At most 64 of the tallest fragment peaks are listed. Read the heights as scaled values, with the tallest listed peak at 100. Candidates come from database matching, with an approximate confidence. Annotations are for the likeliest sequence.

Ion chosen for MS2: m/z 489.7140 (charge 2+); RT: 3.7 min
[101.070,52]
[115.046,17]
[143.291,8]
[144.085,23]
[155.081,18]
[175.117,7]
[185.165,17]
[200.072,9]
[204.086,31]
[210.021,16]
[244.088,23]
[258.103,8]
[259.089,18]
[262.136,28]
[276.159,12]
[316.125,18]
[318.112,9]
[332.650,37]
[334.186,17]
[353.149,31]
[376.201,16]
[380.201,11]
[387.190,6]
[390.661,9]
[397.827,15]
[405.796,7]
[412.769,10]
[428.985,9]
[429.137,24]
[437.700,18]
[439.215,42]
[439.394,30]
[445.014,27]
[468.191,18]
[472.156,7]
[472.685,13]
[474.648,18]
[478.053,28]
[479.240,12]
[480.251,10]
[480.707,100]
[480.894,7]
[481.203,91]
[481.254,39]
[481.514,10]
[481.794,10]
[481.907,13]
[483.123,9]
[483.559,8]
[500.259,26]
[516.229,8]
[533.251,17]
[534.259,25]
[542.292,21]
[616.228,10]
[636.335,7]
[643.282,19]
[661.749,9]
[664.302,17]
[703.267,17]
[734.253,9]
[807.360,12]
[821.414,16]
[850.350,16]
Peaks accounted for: a1 101.070, y2 276.159, int. ADM 318.112, y5^2 332.650, y3-18 387.190, b4-17 429.137, parent-18^2 480.707, parent-17^2 481.203, y4-17 516.229, y4 533.251, y5 664.302, b6 703.267, y7 850.350
Possible identities: {"QADMQEEK": "probable"}
Modified residues: none
Monoisotopic mass: 977.4124 Da
Precursor mass error: +1.1 ppm
Matched intensity: 33%
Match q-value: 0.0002
Protein's organism: Homo sapiens
Stretches of unproven order: A2-D3, Q5-E6, E7-K8

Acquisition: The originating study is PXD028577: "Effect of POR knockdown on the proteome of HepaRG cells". Sample: Homo sapiens. Conditions of this sample: strain: HepaRG; material: differentiated HepaRG cells; genotype: vector control. Digestion was done with trypsin. Data acquired on 6550 iFunnel Q-TOF LC/MS.